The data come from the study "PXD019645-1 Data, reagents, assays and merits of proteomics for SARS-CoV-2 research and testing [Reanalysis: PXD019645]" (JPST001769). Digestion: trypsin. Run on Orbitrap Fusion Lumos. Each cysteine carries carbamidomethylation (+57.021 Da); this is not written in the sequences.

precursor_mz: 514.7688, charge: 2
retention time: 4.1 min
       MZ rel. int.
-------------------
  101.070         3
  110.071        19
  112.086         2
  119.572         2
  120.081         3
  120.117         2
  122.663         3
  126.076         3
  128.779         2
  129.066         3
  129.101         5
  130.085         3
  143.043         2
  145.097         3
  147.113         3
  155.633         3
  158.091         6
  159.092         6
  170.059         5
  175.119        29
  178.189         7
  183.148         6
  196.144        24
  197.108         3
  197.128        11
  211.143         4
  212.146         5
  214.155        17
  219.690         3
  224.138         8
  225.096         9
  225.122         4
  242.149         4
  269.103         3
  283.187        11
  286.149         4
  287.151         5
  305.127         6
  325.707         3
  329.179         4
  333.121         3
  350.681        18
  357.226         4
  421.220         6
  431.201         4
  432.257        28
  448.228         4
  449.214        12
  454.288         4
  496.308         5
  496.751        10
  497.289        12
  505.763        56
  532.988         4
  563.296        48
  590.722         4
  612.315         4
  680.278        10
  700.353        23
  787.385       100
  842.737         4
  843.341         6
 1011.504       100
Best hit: QLSHMGSIR [very strong]
Elemental formula: C42H73N15O13S | Precursor mass error: -0.2 ppm | Intensity explained: 55% | Measured neutral mass: 1027.523 Da | Order not fixed by the main ion series: Q1-L2, G6-I8
Identified fragments: a1 at 101.070; immonium H at 110.071; immonium R-NH3 at 112.086; y1-NH3 at 158.091; y1 at 175.119; a2 at 214.155; b2-H2O at 224.138; int. SH at 225.096; b2-NH3 at 225.122; b2 at 242.149; b3 at 329.179; y6(2+) at 350.681; y3-H2O at 357.226; y4 at 432.257; b4-H2O at 448.228; b4-NH3 at 449.214; parent-H2O(2+) at 505.763; y5 at 563.296; y6 at 700.353; y7 at 787.385